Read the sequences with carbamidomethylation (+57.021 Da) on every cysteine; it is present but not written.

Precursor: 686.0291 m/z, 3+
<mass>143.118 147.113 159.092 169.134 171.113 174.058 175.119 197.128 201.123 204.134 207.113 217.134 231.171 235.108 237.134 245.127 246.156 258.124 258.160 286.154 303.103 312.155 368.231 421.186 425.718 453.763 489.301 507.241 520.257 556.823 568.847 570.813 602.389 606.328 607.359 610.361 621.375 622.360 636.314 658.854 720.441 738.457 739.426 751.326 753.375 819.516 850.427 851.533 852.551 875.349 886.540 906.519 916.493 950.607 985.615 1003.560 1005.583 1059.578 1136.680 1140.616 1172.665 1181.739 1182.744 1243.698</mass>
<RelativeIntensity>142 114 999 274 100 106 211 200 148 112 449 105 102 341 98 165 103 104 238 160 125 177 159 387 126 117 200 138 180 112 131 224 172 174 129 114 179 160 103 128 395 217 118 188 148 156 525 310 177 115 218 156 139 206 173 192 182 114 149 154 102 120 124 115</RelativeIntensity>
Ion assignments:
m/z 886.54: y9
m/z 489.30: y5
m/z 985.62: y10
m/z 602.39: y6
m/z 143.12: a2
m/z 1182.74: y12 isotope
m/z 1181.74: y12
m/z 875.35: b8
m/z 147.11: y1
m/z 204.13: y2
m/z 171.11: b2
Candidate: GLCAACNQPVVGQVITALGK
Conf.: probable
Elemental formula: C87H150N26O27S2 | Precursor error: +2.4 ppm | Cleavages seen: 8 of 19 | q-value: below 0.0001 | Protein match: LIM zinc-binding domain-containing protein (DPMN_008445, A0A9D4MW54) | Position in protein: 408-427

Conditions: The sample analysed here came from Dreissena polymorpha. Digested with trypsin. Spectra from Q Exactive.